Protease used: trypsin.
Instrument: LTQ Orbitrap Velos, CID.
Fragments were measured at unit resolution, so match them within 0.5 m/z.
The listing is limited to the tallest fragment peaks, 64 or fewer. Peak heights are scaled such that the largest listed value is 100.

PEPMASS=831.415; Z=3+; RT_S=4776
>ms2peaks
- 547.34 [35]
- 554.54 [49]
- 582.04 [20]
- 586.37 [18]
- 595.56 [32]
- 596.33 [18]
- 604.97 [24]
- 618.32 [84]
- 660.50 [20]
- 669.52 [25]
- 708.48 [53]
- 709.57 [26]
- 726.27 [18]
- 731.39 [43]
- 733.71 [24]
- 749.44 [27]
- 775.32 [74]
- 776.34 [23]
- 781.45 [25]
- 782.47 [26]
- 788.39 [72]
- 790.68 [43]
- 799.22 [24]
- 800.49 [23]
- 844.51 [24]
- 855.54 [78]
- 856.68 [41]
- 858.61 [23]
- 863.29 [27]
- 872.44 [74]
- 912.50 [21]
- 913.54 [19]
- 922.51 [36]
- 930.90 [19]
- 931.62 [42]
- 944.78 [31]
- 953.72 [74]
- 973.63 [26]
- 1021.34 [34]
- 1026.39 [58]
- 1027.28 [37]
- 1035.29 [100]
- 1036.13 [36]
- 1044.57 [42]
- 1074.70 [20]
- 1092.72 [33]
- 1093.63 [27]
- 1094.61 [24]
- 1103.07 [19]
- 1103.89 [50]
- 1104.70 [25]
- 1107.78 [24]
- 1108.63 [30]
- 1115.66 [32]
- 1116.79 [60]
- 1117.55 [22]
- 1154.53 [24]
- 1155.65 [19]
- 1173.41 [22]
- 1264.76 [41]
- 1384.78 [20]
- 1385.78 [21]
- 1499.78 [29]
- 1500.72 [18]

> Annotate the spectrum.
y4 586.37, y5 +Y 749.44, y6 +Y 912.50, y7 +N 1026.39, y10 +TEE 1385.78, y17^2 1103.89, b6 708.48, b7 +F 855.54, b9 +HD 1107.78, b9^2 554.54, b10^2 +T 604.97, b11^2 +E 669.52, b12^2 +E 733.71, b14^2 +NY 872.44, y5-H2O 731.39, b11-H2O^2 660.50, b6 isotope 709.57, b7 isotope 856.68, y7 isotope 1027.28

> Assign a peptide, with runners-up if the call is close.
{"ERPVIIFHDTEENYYYYIK": 0.85}

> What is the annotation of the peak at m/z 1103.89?
m/z 1103.89, ion y17^2, the last 17 residues (PVIIFHDTEENYYYYIK), charge 2+.

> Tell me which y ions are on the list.
y4, y5, y6, y7, y10 and y17.

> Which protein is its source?
Uncharacterized protein (mhp537, Q600B9, Mesomycoplasma hyopneumoniae), residues 29 to 47.